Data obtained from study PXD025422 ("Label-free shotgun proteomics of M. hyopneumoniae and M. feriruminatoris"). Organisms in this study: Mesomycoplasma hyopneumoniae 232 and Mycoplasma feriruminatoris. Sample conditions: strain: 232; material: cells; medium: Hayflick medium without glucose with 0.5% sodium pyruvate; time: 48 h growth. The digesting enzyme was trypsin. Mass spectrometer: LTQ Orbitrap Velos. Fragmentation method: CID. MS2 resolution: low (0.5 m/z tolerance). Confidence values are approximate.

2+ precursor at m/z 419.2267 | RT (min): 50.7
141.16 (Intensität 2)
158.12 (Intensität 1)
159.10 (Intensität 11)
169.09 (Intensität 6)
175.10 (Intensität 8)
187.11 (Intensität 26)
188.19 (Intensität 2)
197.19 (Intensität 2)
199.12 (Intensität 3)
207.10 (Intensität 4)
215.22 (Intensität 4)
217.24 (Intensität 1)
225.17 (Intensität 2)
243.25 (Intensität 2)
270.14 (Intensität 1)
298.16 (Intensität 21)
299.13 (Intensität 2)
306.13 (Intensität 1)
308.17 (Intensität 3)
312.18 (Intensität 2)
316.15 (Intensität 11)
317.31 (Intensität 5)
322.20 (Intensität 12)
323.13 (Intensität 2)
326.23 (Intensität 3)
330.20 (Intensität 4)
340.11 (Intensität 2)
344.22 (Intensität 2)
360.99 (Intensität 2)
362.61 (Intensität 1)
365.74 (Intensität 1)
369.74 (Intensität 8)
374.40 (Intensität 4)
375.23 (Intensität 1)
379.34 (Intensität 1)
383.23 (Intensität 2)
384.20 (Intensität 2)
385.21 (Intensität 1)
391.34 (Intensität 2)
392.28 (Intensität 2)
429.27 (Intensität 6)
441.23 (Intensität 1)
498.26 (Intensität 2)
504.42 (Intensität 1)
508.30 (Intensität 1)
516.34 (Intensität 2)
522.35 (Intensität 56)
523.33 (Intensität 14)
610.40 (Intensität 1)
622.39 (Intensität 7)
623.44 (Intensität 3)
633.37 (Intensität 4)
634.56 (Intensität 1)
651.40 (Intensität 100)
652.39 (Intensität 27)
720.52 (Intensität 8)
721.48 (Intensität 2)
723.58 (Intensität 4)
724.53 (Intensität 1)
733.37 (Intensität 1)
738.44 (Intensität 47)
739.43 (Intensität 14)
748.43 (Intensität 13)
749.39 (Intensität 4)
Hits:
#1 VSELSFR (almost certain)
Modified residues: none; Monoisotopic mass: 836.4392 Da; Precursor mass error: -0.4 ppm; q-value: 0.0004; Source protein: Uncharacterized protein (mhp493, Q600G2); Precursor neutral mass: 836.439 Da; Residues the ladder does not order: none
Peak identities:
y5: 651.40
y4: 522.35
y6: 738.44
y5 iso1: 652.39
b2: 187.11
b3-H2O: 298.16
y6 iso1: 739.43
y4 iso1: 523.33
y2: 322.20
a2: 159.10
b3: 316.15
y1: 175.10
y6(2+): 369.74
y6-H2O: 720.52
b2-H2O: 169.09
b4: 429.27
y5-H2O: 633.37
y5(2+): 326.23
y6-H2O iso1: 721.48
y3-NH3: 392.28
b5-H2O: 498.26
y5-H2O iso1: 634.56